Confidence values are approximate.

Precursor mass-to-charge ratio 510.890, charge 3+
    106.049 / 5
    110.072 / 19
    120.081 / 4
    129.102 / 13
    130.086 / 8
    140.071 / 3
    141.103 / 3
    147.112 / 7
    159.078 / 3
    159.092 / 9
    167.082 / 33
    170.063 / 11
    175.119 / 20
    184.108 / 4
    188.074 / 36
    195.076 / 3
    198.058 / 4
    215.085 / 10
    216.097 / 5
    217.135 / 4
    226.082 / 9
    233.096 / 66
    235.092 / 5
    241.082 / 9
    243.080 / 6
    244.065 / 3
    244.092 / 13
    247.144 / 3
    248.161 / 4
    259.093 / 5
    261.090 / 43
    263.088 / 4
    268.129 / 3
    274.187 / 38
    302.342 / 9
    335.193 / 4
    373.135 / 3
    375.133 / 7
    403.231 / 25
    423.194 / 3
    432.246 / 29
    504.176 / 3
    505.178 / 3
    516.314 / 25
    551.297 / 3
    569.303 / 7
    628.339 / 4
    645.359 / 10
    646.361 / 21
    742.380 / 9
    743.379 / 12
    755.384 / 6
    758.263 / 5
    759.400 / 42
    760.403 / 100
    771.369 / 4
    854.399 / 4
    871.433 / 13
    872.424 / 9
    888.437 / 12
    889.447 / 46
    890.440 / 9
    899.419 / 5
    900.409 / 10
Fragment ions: y1 +K (147.11) | y2 +T (248.16) | y3 +S (335.19) | y4 +P (432.25) | y5 +H (569.30) | y6 +W (755.38) | y1-H2O (129.10) | y1-NH3 (130.09) | y3-H2O++ (159.09) | y5-H2O (551.30) | b2-NH3 (243.08) | b6-H2O (758.26) | Imm-H (110.07)
Possible peptides: {"QMEEEEWHPSTK": 0.90}
Mods: none | Chemical formula: C65H95N17O24S | Bonds covered: 6 of 11 | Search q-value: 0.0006 | Precursor neutral mass: 1529.648 Da | Residues the ladder does not order: Q1-E6
Looks chimeric with: MENEIEVR [z=2] - y1 (175.12) | b2 (261.09) | y2 (274.19) | b3 (375.13) | y3 (403.23) | b4 (504.18) | y4 (516.31) | y5 (645.36) | y6 (759.40) | y7 (888.44)

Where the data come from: Sampled organism(s): Giardia duodenalis assemblage B. Recorded for this sample: strain: WBC6; material: trophozoites; genotype: wild type (untransfected); medium: modified TYI-S-33. Digestion enzyme: trypsin. The measurements used Q Exactive HF as the mass spectrometer and HCD for fragmentation.